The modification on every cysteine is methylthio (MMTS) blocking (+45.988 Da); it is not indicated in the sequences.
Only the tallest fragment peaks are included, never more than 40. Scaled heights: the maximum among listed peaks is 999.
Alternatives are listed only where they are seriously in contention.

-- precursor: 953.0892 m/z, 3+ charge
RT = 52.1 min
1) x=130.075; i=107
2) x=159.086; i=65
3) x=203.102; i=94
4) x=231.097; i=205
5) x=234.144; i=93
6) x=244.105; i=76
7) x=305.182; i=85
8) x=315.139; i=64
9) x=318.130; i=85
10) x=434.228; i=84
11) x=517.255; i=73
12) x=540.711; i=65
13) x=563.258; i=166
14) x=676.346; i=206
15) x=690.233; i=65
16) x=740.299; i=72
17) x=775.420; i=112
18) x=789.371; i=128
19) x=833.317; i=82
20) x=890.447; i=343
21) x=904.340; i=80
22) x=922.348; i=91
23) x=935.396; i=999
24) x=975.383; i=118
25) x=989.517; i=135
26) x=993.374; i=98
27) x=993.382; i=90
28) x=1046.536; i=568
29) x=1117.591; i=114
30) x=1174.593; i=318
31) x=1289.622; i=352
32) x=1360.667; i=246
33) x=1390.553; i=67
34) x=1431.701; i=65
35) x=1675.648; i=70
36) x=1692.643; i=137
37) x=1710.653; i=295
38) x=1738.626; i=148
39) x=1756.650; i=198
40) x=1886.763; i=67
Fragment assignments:
  203.102 a2
  231.097 b2
  234.144 y2
  305.182 y3
  318.130 b3
  434.228 y4
  676.346 y6
  775.420 y7
  890.447 y8
  904.340 b9-H2O
  922.348 b9
  975.383 b10-H2O
  989.517 y9
  993.382 b10
  1046.536 y10
  1174.593 y12
  1289.622 y13
  1360.667 y14
  1431.701 y15
Best hit: TESMDEGTAASSSATAADGAGVDVLEEASK
P(correct): 0.99
PTMs: none | Elemental formula: C113H185N31O53S | Calculated monoisotopic mass: 2856.2455 Da | Explained intensity: 52% | Bonds covered: 16 of 29

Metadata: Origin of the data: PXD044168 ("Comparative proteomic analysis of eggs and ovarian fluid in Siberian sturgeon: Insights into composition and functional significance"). Source organism: Acipenser baerii. The proteins underwent trypsin digestion. Data acquired on Orbitrap Exploris 480.